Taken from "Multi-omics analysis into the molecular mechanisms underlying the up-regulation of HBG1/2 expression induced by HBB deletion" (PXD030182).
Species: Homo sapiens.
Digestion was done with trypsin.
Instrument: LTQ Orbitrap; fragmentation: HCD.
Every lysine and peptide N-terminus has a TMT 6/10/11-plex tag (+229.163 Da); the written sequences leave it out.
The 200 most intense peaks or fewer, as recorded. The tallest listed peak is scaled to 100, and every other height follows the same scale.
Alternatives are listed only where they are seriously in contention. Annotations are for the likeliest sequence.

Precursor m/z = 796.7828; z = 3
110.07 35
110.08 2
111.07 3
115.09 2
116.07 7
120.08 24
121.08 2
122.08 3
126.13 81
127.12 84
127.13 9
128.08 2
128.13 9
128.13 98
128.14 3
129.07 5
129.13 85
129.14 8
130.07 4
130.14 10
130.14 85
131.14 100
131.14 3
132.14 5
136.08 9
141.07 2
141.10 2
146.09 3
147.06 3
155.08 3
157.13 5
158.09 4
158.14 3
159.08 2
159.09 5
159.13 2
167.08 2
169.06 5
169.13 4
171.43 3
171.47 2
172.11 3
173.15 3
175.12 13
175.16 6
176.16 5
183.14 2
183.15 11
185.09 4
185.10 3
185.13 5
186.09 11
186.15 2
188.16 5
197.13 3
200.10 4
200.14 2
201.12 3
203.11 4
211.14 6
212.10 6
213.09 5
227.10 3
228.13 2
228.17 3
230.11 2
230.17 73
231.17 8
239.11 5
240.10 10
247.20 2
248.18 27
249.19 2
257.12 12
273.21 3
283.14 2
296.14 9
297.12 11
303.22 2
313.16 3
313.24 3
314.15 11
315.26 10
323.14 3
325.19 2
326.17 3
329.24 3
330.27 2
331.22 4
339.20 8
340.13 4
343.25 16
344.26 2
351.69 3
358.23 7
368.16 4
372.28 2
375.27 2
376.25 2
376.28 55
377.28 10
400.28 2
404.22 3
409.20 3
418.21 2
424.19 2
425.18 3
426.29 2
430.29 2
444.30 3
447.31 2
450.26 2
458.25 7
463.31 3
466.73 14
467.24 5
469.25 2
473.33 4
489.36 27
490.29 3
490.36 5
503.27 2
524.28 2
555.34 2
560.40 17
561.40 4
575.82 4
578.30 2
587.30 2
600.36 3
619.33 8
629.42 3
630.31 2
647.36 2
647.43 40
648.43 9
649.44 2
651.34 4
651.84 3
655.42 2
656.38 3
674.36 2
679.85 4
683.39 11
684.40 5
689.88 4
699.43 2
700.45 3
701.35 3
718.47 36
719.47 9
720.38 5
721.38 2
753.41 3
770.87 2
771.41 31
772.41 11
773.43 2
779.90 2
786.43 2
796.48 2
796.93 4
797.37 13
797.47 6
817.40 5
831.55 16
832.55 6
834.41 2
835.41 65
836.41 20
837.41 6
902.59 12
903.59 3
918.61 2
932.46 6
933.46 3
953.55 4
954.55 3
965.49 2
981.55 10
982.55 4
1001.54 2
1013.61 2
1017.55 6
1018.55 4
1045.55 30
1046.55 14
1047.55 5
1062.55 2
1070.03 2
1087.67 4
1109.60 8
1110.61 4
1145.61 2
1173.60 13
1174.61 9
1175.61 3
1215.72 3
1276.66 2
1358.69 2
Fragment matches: y1 +K = 376.28; y2 +L = 489.36; y3 +A = 560.40; y4 +S = 647.43; y5 +A = 718.47; y6 +L = 831.55; y7 +A = 902.59; y9 +GQ = 1087.67; y10 +Q = 1215.72; b1 +I = 343.25; b2 +M[Oxidation] = 490.29; b3 +E = 619.33; b4 +T = 720.38; b5 +D = 835.41; b6 +P = 932.46; b7 +L = 1045.55; b8 +Q = 1173.60; b10 +QG = 1358.69; y4-H2O = 629.42; y5-H2O = 700.45; b2-CH4SO = 426.29; b3-CH4SO = 555.34; b4-CH4SO = 656.38; b5-CH4SO = 771.41; b5-H2O = 817.40; b7-CH4SO = 981.55; b8-CH4SO = 1109.60; a1 = 315.26; a7 = 1017.55; a8 = 1145.61; internal-AS-H2O = 141.07; internal-AL-CO = 157.13; internal-QG-CO = 158.09; internal-AS = 159.08; internal-QA-CO = 172.11; internal-PL-CO = 183.15; internal-DP-CO = 185.09; internal-AL = 185.13; internal-QG = 186.09; internal-QA = 200.10; internal-PL = 211.14; internal-ASA-H2O = 212.10; internal-DP = 213.09; internal-ASA = 230.11; internal-QQ = 257.12; internal-QQG = 314.15; internal-DPL = 326.17; internal-PLQ = 339.20; internal-PLQQG = 524.28; intact tag = 230.17; reporter = 126.13; reporter = 127.12; reporter = 127.13; reporter = 128.13; reporter = 128.13; reporter = 128.14; reporter = 129.13; reporter = 129.14; reporter = 130.14; reporter = 130.14; reporter = 131.14; reporter = 131.14; reporter M+1 = 132.14; intact tag M+1 = 231.17; b1 M+1 = 344.26; y1 M+1 = 377.28; y2 M+1 = 490.36; y3 M+1 = 561.40; y4 M+1 = 648.43; y4 M+2 = 649.44; y5 M+1 = 719.47; b4 M+1 = 721.38; b5-CH4SO M+1 = 772.41; y6 M+1 = 832.55; b5 M+1 = 836.41; b5 M+2 = 837.41; y7 M+1 = 903.59; b6 M+1 = 933.46; b7-CH4SO M+1 = 982.55; a7 M+1 = 1018.55; b7 M+1 = 1046.55; b7 M+2 = 1047.55; b8-CH4SO M+1 = 1110.61; b8 M+1 = 1174.61; b8 M+2 = 1175.61
Suggested sequence: IM[Oxidation]ETDPLQQGQALASALK
How sure: confident
Other candidates: nothing close
Modified residues: oxidation on M2; Explained intensity: 74%; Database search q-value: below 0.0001; Protein match: Guanine nucleotide-binding protein-like 3-like protein (GNL3L, Q9NVN8); Organism: Homo sapiens; Order taken from the database: none